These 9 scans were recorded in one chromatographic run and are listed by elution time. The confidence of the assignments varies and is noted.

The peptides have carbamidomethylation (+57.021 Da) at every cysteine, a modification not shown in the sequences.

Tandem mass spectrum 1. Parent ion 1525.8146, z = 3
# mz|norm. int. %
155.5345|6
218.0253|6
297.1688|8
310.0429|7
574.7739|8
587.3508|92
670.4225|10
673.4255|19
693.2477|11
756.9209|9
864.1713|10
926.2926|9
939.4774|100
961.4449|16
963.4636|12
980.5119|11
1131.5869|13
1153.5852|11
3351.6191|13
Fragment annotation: none
Candidate: not identified

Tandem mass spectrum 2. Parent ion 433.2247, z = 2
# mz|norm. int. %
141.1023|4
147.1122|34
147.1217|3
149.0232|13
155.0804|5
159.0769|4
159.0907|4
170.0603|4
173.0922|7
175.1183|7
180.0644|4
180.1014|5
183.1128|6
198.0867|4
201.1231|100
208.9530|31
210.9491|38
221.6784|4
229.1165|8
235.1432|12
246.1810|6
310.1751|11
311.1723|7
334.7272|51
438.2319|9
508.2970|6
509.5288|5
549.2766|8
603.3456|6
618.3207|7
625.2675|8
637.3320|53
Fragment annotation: y1 +K = 147.1122, y2 +Y = 310.1751, y3 +Q = 438.2319, y5 +AQ = 637.3320, b2 +DL = 229.1165, a2 = 201.1231
Candidate: DLAQQYK, probability 25% / none of these, probability 75%

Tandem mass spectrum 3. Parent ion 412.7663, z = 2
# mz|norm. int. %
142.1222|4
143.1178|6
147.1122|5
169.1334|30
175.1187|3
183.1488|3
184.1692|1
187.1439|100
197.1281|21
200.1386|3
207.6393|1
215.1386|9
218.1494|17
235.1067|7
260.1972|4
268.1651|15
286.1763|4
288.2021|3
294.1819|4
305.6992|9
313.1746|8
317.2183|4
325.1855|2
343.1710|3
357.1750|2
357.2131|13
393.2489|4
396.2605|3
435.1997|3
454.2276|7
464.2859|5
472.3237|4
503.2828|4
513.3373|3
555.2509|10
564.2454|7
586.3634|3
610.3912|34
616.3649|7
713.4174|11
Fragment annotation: y1 +K = 147.1122, y2 +A = 218.1494, y3 +V = 317.2183, y4²⁺ +P = 207.6393, y5 +V = 513.3373, y6 +P = 610.3912, y6²⁺ = 305.6992, b2 +TI = 215.1386, y2-H2O = 200.1386, y4-H2O = 396.2605, b2-H2O = 197.1281, b3-H2O = 294.1819, b4-H2O = 393.2489, a2 = 187.1439, internal PVA = 268.1651, internal PVPVA = 464.2859
Candidate: TIPVPVAK, probability 95%
Modified residues: none | Calculated monoisotopic mass: 823.5167 Da | Precursor mass error: +1.6 ppm | Protein's organism: Bdellovibrio bacteriovorus

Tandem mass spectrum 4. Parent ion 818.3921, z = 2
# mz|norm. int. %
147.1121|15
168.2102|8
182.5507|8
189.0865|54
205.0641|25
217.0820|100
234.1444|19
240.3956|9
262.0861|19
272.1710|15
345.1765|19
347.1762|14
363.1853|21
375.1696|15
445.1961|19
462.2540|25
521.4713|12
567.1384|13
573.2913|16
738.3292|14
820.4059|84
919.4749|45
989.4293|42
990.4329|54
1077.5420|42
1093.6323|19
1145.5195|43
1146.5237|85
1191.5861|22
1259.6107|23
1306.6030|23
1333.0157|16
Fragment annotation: none
Candidate: unassigned

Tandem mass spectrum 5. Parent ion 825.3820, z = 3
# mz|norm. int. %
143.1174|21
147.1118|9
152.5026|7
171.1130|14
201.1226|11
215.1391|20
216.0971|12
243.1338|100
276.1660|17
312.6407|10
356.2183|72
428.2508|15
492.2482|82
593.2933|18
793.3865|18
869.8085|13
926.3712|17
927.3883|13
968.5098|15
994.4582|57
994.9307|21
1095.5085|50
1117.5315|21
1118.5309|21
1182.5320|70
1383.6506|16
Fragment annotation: none
Candidate: no confident match

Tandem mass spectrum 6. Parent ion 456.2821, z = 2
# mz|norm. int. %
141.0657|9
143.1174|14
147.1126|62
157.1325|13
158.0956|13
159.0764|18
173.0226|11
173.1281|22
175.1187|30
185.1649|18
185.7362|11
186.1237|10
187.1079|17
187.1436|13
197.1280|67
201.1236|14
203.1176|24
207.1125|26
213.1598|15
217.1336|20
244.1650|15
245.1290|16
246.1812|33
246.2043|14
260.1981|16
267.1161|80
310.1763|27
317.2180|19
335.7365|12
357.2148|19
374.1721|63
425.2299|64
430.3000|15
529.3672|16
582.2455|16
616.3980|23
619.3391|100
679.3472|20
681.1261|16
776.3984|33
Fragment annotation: none
Candidate: no confident match

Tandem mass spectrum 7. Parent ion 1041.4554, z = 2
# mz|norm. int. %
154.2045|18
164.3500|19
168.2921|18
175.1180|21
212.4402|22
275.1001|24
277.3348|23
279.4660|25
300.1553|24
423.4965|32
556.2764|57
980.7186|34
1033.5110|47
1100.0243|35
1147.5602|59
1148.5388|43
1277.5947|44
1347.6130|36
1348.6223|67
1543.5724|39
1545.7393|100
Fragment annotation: y1 +R = 175.1180, y9 = 1033.5110, y10 +N = 1147.5602, y12 +AE = 1347.6130, y14 +PT = 1545.7393, b2-H2O = 275.1001
Candidate: EYEDPTAENTANWTAVDR, probability 90%
Modified residues: none | Calculated monoisotopic mass: 2080.8974 Da | Precursor mass error: -0.5 ppm | Protein's organism: Bdellovibrio bacteriovorus

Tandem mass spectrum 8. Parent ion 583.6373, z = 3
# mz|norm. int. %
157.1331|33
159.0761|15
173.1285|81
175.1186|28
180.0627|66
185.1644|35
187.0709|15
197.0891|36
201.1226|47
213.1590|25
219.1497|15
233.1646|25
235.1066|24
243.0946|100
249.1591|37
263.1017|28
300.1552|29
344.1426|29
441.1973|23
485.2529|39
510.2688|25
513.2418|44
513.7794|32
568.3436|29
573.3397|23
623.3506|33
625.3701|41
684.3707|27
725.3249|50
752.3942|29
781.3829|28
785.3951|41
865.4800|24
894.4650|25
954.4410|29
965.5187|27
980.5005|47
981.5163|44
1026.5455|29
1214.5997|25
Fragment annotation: y6 = 568.3436, y7 +G = 625.3701, y8 +C = 785.3951, b2 +GE = 187.0709, a2 = 159.0761
Candidate: GESLDHVLLCGPPGLGK, probability 70% / none of these, probability 30%

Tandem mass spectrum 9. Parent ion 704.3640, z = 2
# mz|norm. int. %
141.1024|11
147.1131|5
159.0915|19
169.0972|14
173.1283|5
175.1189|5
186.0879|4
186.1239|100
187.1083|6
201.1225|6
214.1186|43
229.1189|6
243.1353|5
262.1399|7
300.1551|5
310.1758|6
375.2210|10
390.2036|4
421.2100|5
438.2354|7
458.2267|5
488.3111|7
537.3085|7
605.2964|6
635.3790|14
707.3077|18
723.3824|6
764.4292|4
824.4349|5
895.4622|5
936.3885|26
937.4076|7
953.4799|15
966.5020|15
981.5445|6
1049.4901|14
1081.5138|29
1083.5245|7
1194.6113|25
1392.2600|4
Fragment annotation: none
Candidate: unidentified

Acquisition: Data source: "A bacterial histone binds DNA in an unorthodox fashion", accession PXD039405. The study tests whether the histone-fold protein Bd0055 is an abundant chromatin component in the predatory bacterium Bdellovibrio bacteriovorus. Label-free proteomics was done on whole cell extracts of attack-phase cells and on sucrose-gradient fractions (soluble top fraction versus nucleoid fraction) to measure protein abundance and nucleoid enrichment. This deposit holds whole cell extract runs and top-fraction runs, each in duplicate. Sample details: organism: Bdellovibrio bacteriovorus; material: cells; extract: whole cell extract; method: Q Exactive, HCD, 120 min gradient. The protease here was trypsin. Fragmentation by HCD.